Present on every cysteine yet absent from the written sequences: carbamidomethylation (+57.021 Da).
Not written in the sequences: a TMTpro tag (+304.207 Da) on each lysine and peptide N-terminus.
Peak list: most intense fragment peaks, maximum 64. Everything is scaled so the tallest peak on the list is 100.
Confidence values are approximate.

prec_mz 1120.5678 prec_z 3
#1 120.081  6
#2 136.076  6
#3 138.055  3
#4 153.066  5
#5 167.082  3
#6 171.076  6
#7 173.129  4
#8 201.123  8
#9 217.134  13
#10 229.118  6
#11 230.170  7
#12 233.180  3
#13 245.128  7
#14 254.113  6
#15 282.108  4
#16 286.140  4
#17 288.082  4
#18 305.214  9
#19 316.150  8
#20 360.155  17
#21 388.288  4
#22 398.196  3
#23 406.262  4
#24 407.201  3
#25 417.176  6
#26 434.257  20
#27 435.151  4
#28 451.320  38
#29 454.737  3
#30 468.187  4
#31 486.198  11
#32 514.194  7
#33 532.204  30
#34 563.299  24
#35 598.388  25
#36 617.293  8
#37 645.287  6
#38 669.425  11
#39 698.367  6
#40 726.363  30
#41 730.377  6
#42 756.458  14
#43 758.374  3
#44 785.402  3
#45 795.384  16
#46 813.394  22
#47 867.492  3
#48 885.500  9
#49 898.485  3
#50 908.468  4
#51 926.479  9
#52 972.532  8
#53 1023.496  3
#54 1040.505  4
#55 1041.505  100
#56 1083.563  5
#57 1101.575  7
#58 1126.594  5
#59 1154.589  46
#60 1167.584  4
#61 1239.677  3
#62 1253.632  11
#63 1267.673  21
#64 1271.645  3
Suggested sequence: EEYSLDLIPFDGDLLSM(ox)ESESAFK
Confidence: firm
Other possibilities: nothing close
PTMs: oxidation on M17
Precursor error: +4.5 ppm
Matched intensity: 84%
Protein match: Vacuolar protein sorting-associated protein 33A (Vps33a, Q63615)
Neutral mass: 3358.682 Da
Order taken from the database: P9-M17
Peaks accounted for: 120.081 -> immonium F, 136.076 -> immonium Y, 173.129 -> internal-SL-CO, 201.123 -> internal-SL, 217.134 -> internal-PF-CO, 229.118 -> internal-LD, 245.128 -> internal-PF, 286.140 -> internal-GDL, 288.082 -> internal-DGD, 305.214 -> cleaved tag, 316.150 -> internal-SLD, 360.155 -> internal-PFD, 406.262 -> a1, 417.176 -> internal-PFDG, 434.257 -> b1, 435.151 -> internal-FDGD, 451.320 -> y1, 532.204 -> internal-PFDGD, 563.299 -> b2, 598.388 -> y2, 645.287 -> internal-PFDGDL, 669.425 -> y3, 698.367 -> a3, 726.363 -> b3, 756.458 -> y4, 785.402 -> a4, 795.384 -> b4-H2O, 813.394 -> b4, 867.492 -> y5-H2O, 885.500 -> y5, 898.485 -> a5, 908.468 -> b5-H2O, 926.479 -> b5, 972.532 -> y6, 1023.496 -> b6-H2O, 1041.505 -> b6, 1083.563 -> y7-H2O, 1101.575 -> y7, 1126.594 -> a7, 1154.589 -> b7, 1239.677 -> a8, 1267.673 -> b8, 1271.645 -> y9-CH4SO

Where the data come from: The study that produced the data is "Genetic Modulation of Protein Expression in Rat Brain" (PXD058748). The sample was prepared from Rattus norvegicus. Recorded for this sample: material: whole brain. The proteins underwent trypsin digestion. Instrument: Orbitrap Fusion; fragmentation: HCD.